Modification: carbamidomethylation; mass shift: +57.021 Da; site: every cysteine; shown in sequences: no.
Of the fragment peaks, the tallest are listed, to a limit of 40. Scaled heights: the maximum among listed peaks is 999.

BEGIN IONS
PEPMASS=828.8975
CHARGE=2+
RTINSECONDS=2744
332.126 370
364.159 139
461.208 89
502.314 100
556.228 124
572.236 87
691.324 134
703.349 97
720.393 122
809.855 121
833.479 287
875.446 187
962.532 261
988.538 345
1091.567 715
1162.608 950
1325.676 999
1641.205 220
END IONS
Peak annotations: 502.314 (y_4); 720.393 (y_5 +W[Dioxidation]); 833.479 (y_6 +L); 962.532 (y_7 +E); 1091.567 (y_8 +E); 1162.608 (y_9 +A); 1325.676 (y_10 +Y); 332.126 (b_3 +MAE); 461.208 (int ELW[Dioxidation])
Proposed peptides:
1) MAEYAEELW[Dioxidation]ELLK, probable, 85%
2) something unlisted, outside chance, 15%
Formula: C75H113N15O25S
Precursor mass error: +3.1 ppm
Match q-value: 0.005
Observed mass: 1655.780 Da
Order not fixed by the main ion series: M1-E3, E10-K13

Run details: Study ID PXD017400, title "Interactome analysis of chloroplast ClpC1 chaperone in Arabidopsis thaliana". The sample analysed here came from Arabidopsis thaliana. Conditions of this sample: material: rosette leaf, StrepTactin affinity eluate. Proteins were proteolysed with trypsin. The data come from Q Exactive.